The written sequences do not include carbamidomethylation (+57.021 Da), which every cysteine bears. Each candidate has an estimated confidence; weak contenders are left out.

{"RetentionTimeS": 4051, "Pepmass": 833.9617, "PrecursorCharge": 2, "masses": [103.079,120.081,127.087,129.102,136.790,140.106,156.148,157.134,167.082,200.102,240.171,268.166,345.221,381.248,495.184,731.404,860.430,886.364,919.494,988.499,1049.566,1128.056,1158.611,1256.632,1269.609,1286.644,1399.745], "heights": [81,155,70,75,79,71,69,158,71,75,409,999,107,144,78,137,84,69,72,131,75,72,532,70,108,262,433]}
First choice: [Delta:H(2)C(2)]-LQIQGLQESLGEGIR
Posterior probability: 0.80
Runners-up: something else (confidence 0.20)
Precursor neutral mass: 1665.909 Da
Annotation: 268.166 is b2 | 1158.611 is y11 | 1399.745 is y13 | 240.171 is a2 | 381.248 is b3 | 731.404 is y7 | 988.499 is y9 | 345.221 is y3 | 919.494 is b8-NH3 | 140.106 is b1

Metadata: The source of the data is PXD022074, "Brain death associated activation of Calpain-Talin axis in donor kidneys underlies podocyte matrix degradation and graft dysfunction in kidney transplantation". Sampled organism(s): Homo sapiens. Sample conditions: run type: fraction series; material: kidney cortex biopsy, pooled; fraction: gel slice 17. Protein cleavage by trypsin. Spectra were acquired on Q Exactive HF.